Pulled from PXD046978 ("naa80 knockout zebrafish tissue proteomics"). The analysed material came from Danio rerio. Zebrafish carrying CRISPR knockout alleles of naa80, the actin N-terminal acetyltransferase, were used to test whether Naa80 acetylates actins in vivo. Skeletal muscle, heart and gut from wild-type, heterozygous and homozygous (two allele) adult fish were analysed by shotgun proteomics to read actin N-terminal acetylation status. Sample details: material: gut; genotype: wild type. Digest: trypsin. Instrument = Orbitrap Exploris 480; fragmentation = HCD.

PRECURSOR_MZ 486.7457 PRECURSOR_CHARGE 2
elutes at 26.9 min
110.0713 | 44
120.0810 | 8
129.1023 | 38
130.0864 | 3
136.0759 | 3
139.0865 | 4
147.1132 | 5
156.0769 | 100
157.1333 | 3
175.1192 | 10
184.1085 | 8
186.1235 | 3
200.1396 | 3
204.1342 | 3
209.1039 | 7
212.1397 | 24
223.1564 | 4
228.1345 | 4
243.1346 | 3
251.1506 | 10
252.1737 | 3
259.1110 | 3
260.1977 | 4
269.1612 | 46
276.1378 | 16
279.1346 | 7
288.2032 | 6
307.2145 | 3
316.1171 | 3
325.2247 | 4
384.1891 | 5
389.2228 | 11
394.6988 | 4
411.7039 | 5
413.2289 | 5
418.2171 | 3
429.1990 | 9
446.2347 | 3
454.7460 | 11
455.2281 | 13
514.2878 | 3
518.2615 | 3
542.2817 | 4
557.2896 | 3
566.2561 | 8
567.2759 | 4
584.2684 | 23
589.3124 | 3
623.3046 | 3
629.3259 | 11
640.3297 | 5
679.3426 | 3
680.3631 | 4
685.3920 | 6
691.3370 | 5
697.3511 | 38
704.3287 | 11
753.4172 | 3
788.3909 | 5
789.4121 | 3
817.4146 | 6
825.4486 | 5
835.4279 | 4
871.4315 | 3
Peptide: M[Oxidation]KLEADLH, 0.99
PTMs: oxidation on M1
Monoisotopic mass: 971.4746 Da
Precursor error: +2.3 ppm
Matched intensity: 67%
Protein: Keratin, type II cytoskeletal 8 (krt8, Q6NWF6)
Precursor neutral mass: 971.477 Da
Stretches of unproven order: none
Fragment ions:
156.08 y1 +H
269.16 y2 +L
384.19 y3 +D
455.23 y4 +A
584.27 y5 +E
697.35 y6 +L
825.45 y7 +K
413.23 y7²⁺
276.14 b2 +M[Oxidation]K
389.22 b3 +L
518.26 b4 +E
704.33 b6 +AD
817.41 b7 +L
251.15 y2-H2O
566.26 y5-H2O
679.34 y6-H2O
212.14 b2-CH4SO
259.11 b2-NH3
325.22 b3-CH4SO
640.33 b6-CH4SO
753.42 b7-CH4SO
454.75 precursor-CH4SO²⁺
243.13 int. LE
316.12 int. EAD
429.20 int. LEAD
110.07 imm H